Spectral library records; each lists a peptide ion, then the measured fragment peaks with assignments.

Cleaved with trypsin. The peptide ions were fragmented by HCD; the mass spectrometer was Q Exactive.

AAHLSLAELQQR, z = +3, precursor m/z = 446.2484
101.071|29 imm. Q
102.055|30 imm. E
110.072|23 imm. H
120.081|89
123.068|12
124.076|27
129.102|61
130.086|17
136.076|34
143.118|57
147.113|34
157.134|11
158.092|15 y1-NH3
159.077|18
171.113|12
173.128|11
175.119|100 y1
183.149|27
187.071|18
197.128|19
199.180|31
201.123|25
204.134|25
211.144|14
214.155|34
242.149|19
254.149|12
260.197|34
271.176|20
280.140|12 b3
288.202|14
303.179|23 y2
307.687|22
343.167|15
344.173|21
350.684|14
351.692|19
359.028|17
360.028|56
361.026|20
368.686|16
388.862|17
414.207|16 y3-NH3
428.260|26
429.247|31 y7²⁺
430.216|14
431.236|55 y3
440.210|19
462.201|12
462.258|13
463.206|30
464.195|20
477.720|21
480.257|18 b5
544.320|45 y4
553.369|31
575.331|16 b6-H2O
593.341|21 b6
652.440|20
655.353|11 y5-H2O
664.380|20 b7
673.362|24 y5
736.365|17
793.423|22 b8
Assignment confidence: 0.99